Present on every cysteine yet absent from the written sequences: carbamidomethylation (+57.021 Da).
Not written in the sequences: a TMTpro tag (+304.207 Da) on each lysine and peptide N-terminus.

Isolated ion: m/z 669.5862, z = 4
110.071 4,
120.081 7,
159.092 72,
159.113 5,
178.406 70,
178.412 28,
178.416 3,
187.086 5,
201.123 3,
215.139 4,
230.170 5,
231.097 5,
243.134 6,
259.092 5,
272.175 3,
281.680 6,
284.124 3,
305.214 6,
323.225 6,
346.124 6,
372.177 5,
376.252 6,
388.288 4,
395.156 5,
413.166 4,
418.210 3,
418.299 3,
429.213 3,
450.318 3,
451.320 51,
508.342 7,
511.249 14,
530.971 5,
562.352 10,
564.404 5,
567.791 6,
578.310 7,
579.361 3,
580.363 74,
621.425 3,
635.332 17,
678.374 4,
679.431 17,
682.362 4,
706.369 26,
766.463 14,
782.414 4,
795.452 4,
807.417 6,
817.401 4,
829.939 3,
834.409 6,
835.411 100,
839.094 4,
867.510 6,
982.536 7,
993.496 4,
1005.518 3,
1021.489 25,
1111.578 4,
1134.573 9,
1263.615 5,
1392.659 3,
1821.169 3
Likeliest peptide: ASDGAEWLEEATEDTSVEK
How sure: almost certain, 99%
PTMs: only the fixed ones
Chemical formula: C102[13C]14H181N23[15N]4O44
Calculated mass: 2674.3107 Da
Mass error: +1.9 ppm
Residues whose order the peaks leave open: S2-D3, A11-T12
Peak annotations: y1+ 451.320; y2+ 580.363; y3+ 679.431; y4+ 766.463; y5+ 867.510; y6+ 982.536; y7+ 1111.578; b1+ 376.252; b3+ 578.310; b4+ 635.332; b5+ 706.369; b6+ 835.411; b7+ 1021.489; b8+ 1134.573; b9+ 1263.615; b10+ 1392.659; y2-H2O+ 562.352; y2-H2O++ 281.680; b6-H2O+ 817.401; a5+ 678.374; a6+ 807.417; a7+ 993.496; int LE-CO 215.139; int TE 231.097; int LE 243.134; int EE 259.092; int TED 346.124; int LEE 372.177; int EWL 429.213; Imm-W 159.092; cleaved tag 305.214

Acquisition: The sample is from Homo sapiens. Conditions of this sample: strain: HCT116; material: cell lysate; extract: soluble fraction after 48-58 °C heat gradient; multiplexed treatments: water control, O-acetyl-ADP-ribose, ADP-ribose, nicotinamide, NAD, AMP (1 mM each). Enzyme: trypsin. The instrument was Orbitrap Fusion Lumos, and the fragmentation method was HCD.